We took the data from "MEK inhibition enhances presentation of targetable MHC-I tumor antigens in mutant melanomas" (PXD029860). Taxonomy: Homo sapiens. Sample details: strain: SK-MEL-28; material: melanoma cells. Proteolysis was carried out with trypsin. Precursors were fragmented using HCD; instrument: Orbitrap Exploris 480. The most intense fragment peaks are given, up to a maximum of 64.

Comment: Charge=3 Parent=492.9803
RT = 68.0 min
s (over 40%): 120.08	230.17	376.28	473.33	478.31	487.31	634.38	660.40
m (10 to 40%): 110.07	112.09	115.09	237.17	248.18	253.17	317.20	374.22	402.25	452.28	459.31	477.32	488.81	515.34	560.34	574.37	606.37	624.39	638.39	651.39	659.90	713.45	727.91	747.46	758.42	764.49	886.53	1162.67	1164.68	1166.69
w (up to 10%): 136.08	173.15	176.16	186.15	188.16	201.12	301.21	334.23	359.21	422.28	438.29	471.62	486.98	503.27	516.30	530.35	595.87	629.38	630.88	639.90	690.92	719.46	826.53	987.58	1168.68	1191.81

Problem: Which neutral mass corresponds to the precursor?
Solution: Using (m/z − 1.00728) × 3, the mass is 1475.919 Da.

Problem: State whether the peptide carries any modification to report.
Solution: Yes. Modification list: a TMT 6/10/11-plex tag on the N-terminus and a TMT 6/10/11-plex tag on K9.

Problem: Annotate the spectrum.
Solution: [(376.28, "y1"), (473.33, "y2"), (237.17, "y2++"), (574.37, "y3"), (422.28, "y5++"), (595.87, "y8++"), (374.22, "b2"), (487.31, "b3"), (634.38, "b4"), (747.46, "b5"), (452.28, "b6++"), (713.45, "y4-NH3"), (826.53, "y5-NH3"), (886.53, "b6-NH3"), (987.58, "b7-NH3"), (459.31, "a3"), (719.46, "a5"), (486.98, "prec-H2O+++"), (112.09, "immonium R-NH3"), (120.08, "immonium F"), (230.17, "intact tag")]

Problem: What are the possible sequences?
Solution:
#1 [TMT6plex]-GSLFLRTPK[TMT6plex], 0.99

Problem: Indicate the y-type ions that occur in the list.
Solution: y1, y2, y3, y5 and y8.

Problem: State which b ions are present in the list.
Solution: b2, b3, b4, b5 and b6.